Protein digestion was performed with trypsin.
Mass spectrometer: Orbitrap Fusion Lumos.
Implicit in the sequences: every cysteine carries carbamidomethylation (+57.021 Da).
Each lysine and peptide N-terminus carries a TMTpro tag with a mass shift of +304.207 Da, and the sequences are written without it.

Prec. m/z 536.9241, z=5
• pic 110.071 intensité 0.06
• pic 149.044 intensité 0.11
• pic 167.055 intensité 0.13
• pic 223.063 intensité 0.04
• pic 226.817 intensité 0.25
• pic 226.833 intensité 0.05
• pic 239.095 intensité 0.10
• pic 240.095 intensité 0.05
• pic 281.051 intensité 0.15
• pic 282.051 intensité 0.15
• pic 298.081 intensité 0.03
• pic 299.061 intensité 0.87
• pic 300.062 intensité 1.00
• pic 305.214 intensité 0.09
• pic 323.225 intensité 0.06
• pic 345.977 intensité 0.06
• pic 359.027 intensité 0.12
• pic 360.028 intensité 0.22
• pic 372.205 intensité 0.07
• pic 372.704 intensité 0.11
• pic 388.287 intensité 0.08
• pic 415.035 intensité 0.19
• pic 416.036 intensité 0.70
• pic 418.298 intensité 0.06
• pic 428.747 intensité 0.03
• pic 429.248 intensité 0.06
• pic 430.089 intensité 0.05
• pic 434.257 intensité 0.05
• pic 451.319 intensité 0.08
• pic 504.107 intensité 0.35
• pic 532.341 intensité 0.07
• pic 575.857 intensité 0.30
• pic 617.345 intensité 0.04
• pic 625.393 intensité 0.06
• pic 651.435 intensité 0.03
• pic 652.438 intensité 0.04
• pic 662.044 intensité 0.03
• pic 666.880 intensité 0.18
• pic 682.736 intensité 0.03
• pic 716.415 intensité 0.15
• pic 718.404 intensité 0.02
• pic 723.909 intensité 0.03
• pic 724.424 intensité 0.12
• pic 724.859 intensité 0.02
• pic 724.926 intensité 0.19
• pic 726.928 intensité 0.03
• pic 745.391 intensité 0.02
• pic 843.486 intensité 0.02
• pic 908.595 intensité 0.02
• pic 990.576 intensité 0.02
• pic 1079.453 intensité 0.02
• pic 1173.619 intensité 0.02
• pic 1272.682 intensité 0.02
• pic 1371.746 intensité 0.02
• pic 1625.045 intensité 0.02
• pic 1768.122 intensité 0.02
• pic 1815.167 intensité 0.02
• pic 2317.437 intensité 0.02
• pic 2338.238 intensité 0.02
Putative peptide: INADKVVVTRPGGEQGK, 0.90
Modifications: only the fixed ones
Molecular formula: C99[13C]21H205N27[15N]6O34
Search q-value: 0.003
Neutral mass: 2679.584 Da
Residues whose order the peaks leave open: A3-D4, T9-G16
Ions assigned: whole tag (305.21), b1 (418.30), y1 (451.32), b2 (532.34), b5++ (575.86), y9++ (617.35), b6++ (625.39), y10++ (666.88), y11++ (716.42), b4 (718.40)